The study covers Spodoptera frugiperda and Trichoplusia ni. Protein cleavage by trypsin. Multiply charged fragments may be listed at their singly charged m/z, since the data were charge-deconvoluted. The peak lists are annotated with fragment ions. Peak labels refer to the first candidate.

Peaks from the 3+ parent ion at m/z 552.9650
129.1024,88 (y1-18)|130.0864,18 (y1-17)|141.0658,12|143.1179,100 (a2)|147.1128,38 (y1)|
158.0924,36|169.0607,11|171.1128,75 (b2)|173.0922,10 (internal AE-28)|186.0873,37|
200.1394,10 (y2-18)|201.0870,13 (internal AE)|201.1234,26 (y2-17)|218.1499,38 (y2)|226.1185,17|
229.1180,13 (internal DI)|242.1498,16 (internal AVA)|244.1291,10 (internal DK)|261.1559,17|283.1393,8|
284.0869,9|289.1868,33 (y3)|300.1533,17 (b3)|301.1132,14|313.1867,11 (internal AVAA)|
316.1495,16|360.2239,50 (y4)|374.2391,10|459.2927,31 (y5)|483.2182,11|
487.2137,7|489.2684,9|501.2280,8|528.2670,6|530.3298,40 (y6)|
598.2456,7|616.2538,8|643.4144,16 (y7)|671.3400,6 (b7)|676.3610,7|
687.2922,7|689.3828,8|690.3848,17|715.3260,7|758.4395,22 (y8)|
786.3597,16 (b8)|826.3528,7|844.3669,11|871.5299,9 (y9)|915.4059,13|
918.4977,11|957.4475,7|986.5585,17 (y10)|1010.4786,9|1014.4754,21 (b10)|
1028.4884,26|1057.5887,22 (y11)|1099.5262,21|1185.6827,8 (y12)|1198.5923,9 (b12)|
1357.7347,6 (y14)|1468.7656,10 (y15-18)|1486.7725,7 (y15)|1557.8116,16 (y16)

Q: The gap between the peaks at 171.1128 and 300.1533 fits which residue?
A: The residue mass of glutamate (E) is 129.0426, which matches the gap of 129.0405.

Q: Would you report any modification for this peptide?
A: No modification to report.

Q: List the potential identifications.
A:
- VAEGDKADIDLAVAAAK (confidence 99%)

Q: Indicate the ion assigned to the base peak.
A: m/z: 143.1179 | Ion: a2 | Description: the first 2 residues (VA), charge 1+, minus CO